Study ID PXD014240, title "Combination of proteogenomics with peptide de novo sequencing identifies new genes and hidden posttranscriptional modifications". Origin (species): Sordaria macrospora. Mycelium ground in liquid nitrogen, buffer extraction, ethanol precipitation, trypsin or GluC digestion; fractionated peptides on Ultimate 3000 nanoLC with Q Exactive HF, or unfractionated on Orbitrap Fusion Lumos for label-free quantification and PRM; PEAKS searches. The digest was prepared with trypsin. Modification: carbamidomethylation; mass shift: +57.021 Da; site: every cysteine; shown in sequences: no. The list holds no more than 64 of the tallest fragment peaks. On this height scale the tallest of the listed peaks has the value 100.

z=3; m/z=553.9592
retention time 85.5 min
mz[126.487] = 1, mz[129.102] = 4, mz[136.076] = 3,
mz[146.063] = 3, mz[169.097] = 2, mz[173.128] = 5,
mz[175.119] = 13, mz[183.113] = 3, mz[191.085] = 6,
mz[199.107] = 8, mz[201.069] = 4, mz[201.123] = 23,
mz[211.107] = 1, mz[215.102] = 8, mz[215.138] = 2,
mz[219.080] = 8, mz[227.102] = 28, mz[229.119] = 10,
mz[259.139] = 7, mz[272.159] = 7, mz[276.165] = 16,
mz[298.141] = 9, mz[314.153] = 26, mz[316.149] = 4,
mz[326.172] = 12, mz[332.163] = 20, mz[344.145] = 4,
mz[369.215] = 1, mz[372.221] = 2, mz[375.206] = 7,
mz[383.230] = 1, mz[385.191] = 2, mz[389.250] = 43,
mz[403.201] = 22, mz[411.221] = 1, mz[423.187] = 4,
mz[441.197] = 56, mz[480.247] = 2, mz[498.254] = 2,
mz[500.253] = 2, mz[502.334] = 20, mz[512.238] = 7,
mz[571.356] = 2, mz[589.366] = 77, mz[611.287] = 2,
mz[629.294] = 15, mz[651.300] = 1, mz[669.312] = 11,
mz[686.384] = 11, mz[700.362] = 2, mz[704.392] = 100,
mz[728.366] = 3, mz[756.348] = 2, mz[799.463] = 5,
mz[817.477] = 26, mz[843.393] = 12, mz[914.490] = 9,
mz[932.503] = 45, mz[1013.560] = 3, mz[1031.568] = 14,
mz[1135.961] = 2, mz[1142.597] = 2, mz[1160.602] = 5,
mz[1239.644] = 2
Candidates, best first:
* MSLAPEVDLDSLITR	confident
Modifications: none; Formula: C71H122N18O25S; Calculated mass: 1658.8549 Da; Intensity explained: 95%; Backbone bonds with an ion: 13 of 14; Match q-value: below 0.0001; Source protein: 26S proteasome regulatory subunit 6B homolog (SMACR_03700, A0A8S9A389); Protein's organism: Sordaria macrospora; Order not shown by the fragments: M1-S2
Assignments: 169.097 AP internal | 173.128 SL-28 internal | 175.119 y1 | 183.113 SL-18 internal | 191.085 a2 | 199.107 PE-28 internal | 201.069 b2-18 | 201.123 SL internal | 211.107 EV-18 internal | 215.102 VD internal | 215.138 IT internal | 219.080 b2 | 227.102 PE internal | 229.119 EV internal | 259.139 y2-17 | 272.159 SLA internal | 276.165 y2 | 298.141 APE internal | 314.153 b3-18 | 316.149 LDS internal | 326.172 PEV internal | 332.163 b3 | 344.145 EVD internal | 369.215 SLAP internal | 372.221 y3-17 | 375.206 a4 | 385.191 b4-18 | 389.250 y3 | 403.201 b4 | 411.221 LAPE internal | 441.197 PEVD internal | 500.253 b5 | 502.334 y4 | 571.356 y5-18 | 589.366 y5 | 611.287 b6-18 | 629.294 b6 | 669.312 PEVDLD internal | 686.384 y6-18 | 704.392 y6 | 728.366 b7 | 799.463 y7-18 | 817.477 y7 | 843.393 b8 | 914.490 y8-18 | 932.503 y8 | 1013.560 y9-18 | 1031.568 y9 | 1142.597 y10-18